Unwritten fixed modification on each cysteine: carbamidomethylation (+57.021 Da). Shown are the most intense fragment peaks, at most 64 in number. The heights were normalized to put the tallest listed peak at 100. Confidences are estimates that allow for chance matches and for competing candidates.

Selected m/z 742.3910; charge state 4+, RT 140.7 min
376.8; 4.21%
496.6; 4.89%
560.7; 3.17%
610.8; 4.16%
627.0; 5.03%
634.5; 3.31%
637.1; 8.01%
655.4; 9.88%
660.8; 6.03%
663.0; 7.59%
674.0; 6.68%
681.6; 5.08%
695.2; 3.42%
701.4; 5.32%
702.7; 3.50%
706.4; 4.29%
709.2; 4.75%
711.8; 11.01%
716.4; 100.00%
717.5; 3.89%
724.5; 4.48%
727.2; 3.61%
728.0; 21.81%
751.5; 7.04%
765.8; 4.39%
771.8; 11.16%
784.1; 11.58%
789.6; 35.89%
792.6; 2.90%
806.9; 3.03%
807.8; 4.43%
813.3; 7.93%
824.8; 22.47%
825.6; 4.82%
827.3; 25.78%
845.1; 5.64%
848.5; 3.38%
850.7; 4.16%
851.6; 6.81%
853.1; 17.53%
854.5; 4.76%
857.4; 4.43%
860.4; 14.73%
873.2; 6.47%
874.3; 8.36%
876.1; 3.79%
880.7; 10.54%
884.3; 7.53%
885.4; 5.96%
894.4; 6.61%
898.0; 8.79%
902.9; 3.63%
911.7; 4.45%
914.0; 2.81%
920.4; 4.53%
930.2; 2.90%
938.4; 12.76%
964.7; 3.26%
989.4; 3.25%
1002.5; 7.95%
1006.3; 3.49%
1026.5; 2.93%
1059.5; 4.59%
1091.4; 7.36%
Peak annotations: y13 2+ at 824.8 | y14 2+ +V at 874.3 | y19 3+ at 771.8 | b6 at 655.4 | y10 2+ or b6-H2O at 637.1
Best hit: HVADTMPVIQQVFIDIRDIEDVEKR, high, 90%
Mods: none; Molecular formula: C130H212N36O41S; Theoretical neutral mass: 2965.5331 Da; Matched intensity: 11%; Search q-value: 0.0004; Protein match: Glutamate synthase, large subunit (gltB, A0A0H3KEH4); Residues: 136-160; Species: Staphylococcus aureus; Measured neutral mass: 2965.535 Da

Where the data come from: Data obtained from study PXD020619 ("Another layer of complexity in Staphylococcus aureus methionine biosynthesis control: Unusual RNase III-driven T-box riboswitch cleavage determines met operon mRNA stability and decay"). Sampled organism(s): Staphylococcus aureus subsp. aureus str. Newman. The peptides come from proteins digested with trypsin. Precursor fragmentation: CID. Fragment masses are of low resolution, good to about 0.5 m/z.